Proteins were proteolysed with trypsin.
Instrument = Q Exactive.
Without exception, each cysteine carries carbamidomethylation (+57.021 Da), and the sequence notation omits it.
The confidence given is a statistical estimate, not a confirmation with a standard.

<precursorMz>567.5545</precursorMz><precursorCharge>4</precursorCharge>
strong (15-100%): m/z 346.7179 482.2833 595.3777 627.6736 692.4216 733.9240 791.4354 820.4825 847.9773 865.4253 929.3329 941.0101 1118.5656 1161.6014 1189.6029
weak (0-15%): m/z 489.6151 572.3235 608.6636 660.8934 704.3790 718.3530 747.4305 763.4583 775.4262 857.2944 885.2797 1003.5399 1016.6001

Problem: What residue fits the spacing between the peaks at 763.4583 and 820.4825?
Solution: The gap comes to 57.0242. The residue that fits is glycine (G), residue mass 57.0215.

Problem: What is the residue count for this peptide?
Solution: 21 residues.

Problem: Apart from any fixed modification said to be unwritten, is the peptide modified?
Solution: No, nothing to report.

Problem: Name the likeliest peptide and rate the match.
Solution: DGTIGELDFRFPVGAPIHGIR
Confidence in the match: 99%

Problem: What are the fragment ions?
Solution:
| m/z | ion |
|---|---|
| 482.2833 | y4 |
| 692.4216 | y6 |
| 346.7179 | y6(2+) |
| 763.4583 | y7 |
| 820.4825 | y8 |
| 1016.6001 | y10 |
| 733.9240 | y13(2+) |
| 489.6151 | y13(3+) |
| 791.4354 | y14(2+) |
| 847.9773 | y15(2+) |
| 608.6636 | y16(3+) |
| 941.0101 | y17(2+) |
| 627.6736 | y17(3+) |